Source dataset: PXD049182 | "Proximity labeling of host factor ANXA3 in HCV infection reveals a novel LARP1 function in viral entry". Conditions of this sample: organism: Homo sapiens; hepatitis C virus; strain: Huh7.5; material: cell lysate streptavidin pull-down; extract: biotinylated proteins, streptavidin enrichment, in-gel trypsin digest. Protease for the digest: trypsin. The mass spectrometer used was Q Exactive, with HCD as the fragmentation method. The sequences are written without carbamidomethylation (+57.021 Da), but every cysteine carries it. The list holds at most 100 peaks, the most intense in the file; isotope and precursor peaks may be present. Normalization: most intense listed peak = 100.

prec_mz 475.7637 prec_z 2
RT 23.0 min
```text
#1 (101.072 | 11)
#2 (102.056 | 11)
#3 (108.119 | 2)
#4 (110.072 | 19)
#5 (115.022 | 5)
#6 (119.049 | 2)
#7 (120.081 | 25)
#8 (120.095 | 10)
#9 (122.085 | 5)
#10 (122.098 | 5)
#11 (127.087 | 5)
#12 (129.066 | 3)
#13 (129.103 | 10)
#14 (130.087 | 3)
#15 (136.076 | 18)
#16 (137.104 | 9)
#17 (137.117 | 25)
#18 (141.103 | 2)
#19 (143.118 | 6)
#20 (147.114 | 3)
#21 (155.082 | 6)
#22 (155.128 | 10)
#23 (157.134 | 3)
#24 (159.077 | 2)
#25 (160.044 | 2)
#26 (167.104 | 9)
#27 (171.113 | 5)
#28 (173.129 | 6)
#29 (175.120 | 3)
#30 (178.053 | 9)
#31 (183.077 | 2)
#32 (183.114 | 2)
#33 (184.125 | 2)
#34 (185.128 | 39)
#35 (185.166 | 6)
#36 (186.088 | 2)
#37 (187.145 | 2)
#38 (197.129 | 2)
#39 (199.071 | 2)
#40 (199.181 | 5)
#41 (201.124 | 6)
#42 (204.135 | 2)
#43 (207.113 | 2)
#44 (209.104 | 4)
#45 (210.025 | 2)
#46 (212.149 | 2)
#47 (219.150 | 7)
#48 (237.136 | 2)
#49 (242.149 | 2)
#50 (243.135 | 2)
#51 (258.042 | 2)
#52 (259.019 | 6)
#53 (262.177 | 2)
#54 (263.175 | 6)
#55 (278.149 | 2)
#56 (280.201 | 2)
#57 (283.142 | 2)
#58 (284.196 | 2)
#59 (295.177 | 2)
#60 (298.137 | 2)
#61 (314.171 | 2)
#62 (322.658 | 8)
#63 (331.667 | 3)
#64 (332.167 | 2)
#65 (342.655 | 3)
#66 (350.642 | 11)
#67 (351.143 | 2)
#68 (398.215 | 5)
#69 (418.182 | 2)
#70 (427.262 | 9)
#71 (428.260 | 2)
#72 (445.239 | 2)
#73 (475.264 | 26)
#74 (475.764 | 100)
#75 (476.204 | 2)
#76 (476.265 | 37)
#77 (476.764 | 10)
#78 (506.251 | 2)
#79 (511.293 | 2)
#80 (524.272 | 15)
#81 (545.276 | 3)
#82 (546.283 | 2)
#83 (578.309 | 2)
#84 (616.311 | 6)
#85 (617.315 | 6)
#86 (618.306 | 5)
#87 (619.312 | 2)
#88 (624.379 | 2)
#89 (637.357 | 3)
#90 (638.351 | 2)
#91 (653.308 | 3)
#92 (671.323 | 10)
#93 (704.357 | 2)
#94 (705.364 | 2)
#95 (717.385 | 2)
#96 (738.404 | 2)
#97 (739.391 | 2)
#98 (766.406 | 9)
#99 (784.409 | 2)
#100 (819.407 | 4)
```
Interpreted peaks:
185.128 → y1 +R[Label:13C(6)15N(4)]
314.171 → y2 +E
671.323 → y5 +EDL
280.201 → b2 +LR[Label:13C(6)15N(4)]
524.272 → b4 +ED
637.357 → b5 +L
766.406 → b6 +E
653.308 → y5-H2O
263.175 → b2-NH3
738.404 → a6
475.764 → parent 2+
102.056 → E immonium
476.265 → parent 2+ 13C
476.764 → parent 2+ 13C2
Call: LR[Label:13C(6)15N(4)]EDLER[Label:13C(6)15N(4)]
Confidence: 0.95
Mods: a heavy SILAC label on R2 and a heavy SILAC label on R7
Theoretical neutral mass: 949.5096 Da
Mass error: +3.4 ppm
Cleavages seen: 4 of 6
Precursor neutral mass: 949.513 Da
Order not shown by the fragments: L1-R2, E3-D4